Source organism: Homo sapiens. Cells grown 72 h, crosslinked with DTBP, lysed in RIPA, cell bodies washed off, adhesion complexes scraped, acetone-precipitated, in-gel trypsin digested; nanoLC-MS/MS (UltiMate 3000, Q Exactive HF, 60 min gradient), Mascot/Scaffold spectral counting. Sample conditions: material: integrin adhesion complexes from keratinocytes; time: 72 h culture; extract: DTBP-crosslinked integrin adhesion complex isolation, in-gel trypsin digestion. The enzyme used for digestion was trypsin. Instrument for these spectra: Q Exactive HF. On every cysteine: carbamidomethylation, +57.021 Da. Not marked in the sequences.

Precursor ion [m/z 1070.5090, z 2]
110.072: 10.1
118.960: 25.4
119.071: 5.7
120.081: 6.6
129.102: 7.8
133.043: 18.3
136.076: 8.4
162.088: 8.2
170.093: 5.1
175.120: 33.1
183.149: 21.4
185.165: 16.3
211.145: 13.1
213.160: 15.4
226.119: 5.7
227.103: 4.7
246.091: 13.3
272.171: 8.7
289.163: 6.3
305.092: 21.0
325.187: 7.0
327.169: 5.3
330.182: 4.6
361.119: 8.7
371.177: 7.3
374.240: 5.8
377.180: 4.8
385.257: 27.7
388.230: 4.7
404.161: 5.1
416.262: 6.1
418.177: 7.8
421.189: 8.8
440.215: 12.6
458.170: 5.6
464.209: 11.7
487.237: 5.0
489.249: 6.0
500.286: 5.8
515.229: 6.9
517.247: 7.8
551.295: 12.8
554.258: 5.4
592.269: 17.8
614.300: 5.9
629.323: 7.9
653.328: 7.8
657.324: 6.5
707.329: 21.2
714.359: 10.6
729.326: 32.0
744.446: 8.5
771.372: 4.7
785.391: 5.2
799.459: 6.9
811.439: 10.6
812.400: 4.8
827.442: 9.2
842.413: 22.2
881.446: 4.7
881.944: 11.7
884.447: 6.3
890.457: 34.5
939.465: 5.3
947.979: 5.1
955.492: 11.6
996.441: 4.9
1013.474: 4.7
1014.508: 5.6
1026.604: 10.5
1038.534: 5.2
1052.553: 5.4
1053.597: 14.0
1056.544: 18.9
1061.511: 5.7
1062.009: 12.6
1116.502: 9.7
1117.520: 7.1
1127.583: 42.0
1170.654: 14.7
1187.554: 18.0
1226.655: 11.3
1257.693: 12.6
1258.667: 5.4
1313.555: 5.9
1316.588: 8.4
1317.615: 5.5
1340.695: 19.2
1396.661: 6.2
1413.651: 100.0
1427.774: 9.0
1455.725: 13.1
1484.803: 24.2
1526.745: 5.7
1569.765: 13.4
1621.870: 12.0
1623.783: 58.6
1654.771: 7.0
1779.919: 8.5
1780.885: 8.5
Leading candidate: NMDPLNDNVATLLHQSSDR
Assignment confidence: 0.90
Other candidates: none
Modifications: none | Elemental formula: C87H142N28O33S | Monoisotopic mass: 2139.0015 Da | Precursor error: +0.9 ppm | Bonds covered: 17 of 18 | Measured neutral mass: 2139.003 Da
Ions assigned: 110.072: imm H, 175.120: y(1), 246.091: b(2), 325.187: internal-PLN, 361.119: b(3), 377.180: y(3), 440.215: internal-DPLN, 458.170: b(4), 464.209: y(4), 554.258: internal-PLNDN, 592.269: y(5), 653.328: internal-PLNDNV, 729.326: y(6), 785.391: y(14)^2, 842.413: y(7), 881.446: y(16)-18^2, 881.944: y(16)-17^2, 890.457: y(16)^2, 939.465: y(17)-17^2, 947.979: y(17)^2, 955.492: y(8), 1013.474: y(18)^2, 1038.534: y(9)-18, 1056.544: y(9), 1061.511: p-18^2, 1062.009: p-17^2, 1127.583: y(10), 1226.655: y(11), 1340.695: y(12), 1455.725: y(13), 1569.765: y(14), 1779.919: y(16)